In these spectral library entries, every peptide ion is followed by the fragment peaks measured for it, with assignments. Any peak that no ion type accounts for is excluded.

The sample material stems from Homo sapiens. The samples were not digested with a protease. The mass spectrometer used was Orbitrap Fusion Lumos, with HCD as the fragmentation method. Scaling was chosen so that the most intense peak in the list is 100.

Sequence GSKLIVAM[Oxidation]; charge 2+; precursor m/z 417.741
166.053 : 100.00 y1
173.092 : 30.98 y2-64
216.134 : 4.24 int(SK)
227.175 : 7.84 int(LI)
237.090 : 57.86 y2
255.145 : 7.42 b3-18
272.160 : 6.71 y3-64
273.156 : 5.89 b3
326.243 : 4.44 int(LIV)
336.159 : 9.14 y3
368.229 : 19.82 b4-18
385.742 : 14.39 precursor-64^2
386.240 : 28.22 b4
471.327 : 5.08 a5
481.314 : 6.62 b5-18
498.327 : 6.21 y5-64
499.324 : 22.45 b5
580.385 : 4.48 b6-18
598.392 : 12.08 b6
669.432 : 7.29 b7
690.419 : 4.32 y6
Estimated confidence: 99%

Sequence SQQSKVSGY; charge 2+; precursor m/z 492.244
136.076 : 21.97 imm. Y
182.081 : 43.43 y1
199.072 : 15.73 b2-17
216.098 : 100.00 b2
239.103 : 32.66 y2
439.722 : 19.70 y8-18^2
443.262 : 20.76 int(QSKV)
553.296 : 16.82 y5
640.331 : 63.14 y6
750.379 : 42.69 y7-18
751.364 : 62.78 y7-17
768.389 : 83.81 y7
879.420 : 26.17 y8-17
Estimated confidence: 99%

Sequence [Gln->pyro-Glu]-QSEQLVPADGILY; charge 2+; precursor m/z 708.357
136.076 : 12.07 imm. Y
182.081 : 20.34 y1
284.124 : 14.17 int(PAD)
295.165 : 32.03 y2
328.114 : 24.01 b3
341.145 : 31.01 int(PADG)
438.162 : 17.14 b4-18
454.230 : 46.48 int(PADGI)
456.172 : 100.00 b4
541.262 : 24.23 a5
567.314 : 24.40 int(PADGIL)
569.257 : 98.24 b5
668.327 : 25.27 b6
748.386 : 26.46 y7
Estimated confidence: 99%

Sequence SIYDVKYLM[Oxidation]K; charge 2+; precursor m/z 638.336
129.102 : 41.15 y1-18
130.086 : 9.21 y1-17
136.076 : 28.65 imm. Y
147.113 : 12.14 y1
173.128 : 100.00 a2
201.123 : 30.76 b2
279.098 : 6.84 int(YD)
294.148 : 7.58 y2
399.234 : 7.43 y6^2
479.214 : 8.54 b4
506.276 : 13.93 y8-64^2
538.278 : 44.53 y8^2
570.296 : 16.44 y4
606.338 : 21.49 precursor-64^2
698.392 : 20.73 y5
733.459 : 8.31 y6-64
797.465 : 17.36 y6
912.485 : 23.72 y7
1011.552 : 32.01 y8-64
1075.550 : 59.12 y8
Estimated confidence: 99%